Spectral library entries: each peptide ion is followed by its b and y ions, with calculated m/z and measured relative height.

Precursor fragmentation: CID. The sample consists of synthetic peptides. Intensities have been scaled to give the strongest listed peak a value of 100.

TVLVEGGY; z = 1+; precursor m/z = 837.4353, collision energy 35
239.103 2 y2
296.124 11 y3
314.207 18 b3
413.276 30 b4
425.167 44 y4
524.235 96 y5
542.318 49 b5
599.340 100 b6
637.319 75 y6
656.361 99 b7

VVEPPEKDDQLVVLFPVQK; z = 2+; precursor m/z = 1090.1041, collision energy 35
471.293 16 y4
618.361 8 y5
625.817 2 b11++
675.351 3 b12++
731.445 6 y6
781.427 1 b14++
830.513 6 y7
877.988 2 y15++
894.457 1 b8
926.514 100 y16++
929.582 3 y8
1009.484 3 b9
1040.570 1 y18++
1042.666 2 y9
1137.542 1 b10
1170.724 3 y10
1250.626 2 b11
1285.751 2 y11
1349.695 2 b12
1400.778 2 y12
1448.763 3 b13
1561.847 3 b14
1708.916 5 b15

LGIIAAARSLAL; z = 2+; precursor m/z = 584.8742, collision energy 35
203.139 12 y2
284.197 7 b3
383.750 1 b8++
397.281 6 b4
403.255 3 y4
427.266 7 b9++
443.279 2 y9++
468.318 21 b5
483.808 29 b10++
499.821 3 y10++
519.327 100 b11++
528.332 4 y11++
539.355 14 b6
559.356 9 y5
610.392 4 b7
630.393 14 y6
701.430 21 y7
766.493 9 b8
772.468 23 y8
853.525 8 b9
885.552 9 y9
966.609 49 b10
1037.647 9 b11

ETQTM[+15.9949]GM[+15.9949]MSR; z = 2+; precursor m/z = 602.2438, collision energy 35
175.119 8 y1
231.098 3 b2
262.151 43 y2
359.156 3 b3
393.191 73 y3
423.169 16 y7++
460.204 5 b4
487.199 51 y8++
537.722 8 y9++
540.227 19 y4
597.248 65 y5
744.284 68 y6
811.296 8 b7
845.331 100 y7
942.337 8 b8
973.390 8 y8
1029.369 5 b9

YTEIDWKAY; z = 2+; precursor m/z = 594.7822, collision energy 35
182.081 15 y1
253.118 22 y2
265.118 37 b2
341.663 2 y5++
381.213 37 y3
394.161 33 b3
462.727 6 y7++
468.727 2 b7++
504.245 18 b8++
507.245 28 b4
513.251 7 y8++
567.293 61 y4
622.272 28 b5
682.320 100 y5
795.404 61 y6
808.351 24 b6
924.446 98 y7
936.446 28 b7
1007.483 43 b8
1025.494 10 y8

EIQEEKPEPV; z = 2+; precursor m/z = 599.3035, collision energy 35
215.139 98 y2
243.134 9 b2
285.168 1 y5++
344.182 3 y3
371.193 10 b3
427.716 2 b7++
441.234 31 y4
478.240 100 y8++
492.238 3 b8++
500.235 8 b4
534.782 6 y9++
540.764 14 b9++
569.329 87 y5
629.278 10 b5
698.372 23 y6
757.373 7 b6
827.415 30 y7
955.473 10 y8
983.468 10 b8

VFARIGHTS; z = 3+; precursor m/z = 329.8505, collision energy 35
207.098 2 y2
247.144 11 b2
318.181 3 b3
371.204 84 y7++
391.227 5 b7++
401.178 1 y4
441.751 2 b8++
444.738 100 y8++

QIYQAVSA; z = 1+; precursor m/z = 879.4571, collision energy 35
405.213 2 b3
475.251 6 y5
533.272 5 b4
604.309 18 b5
638.314 10 y6
703.377 100 b6
790.409 61 b7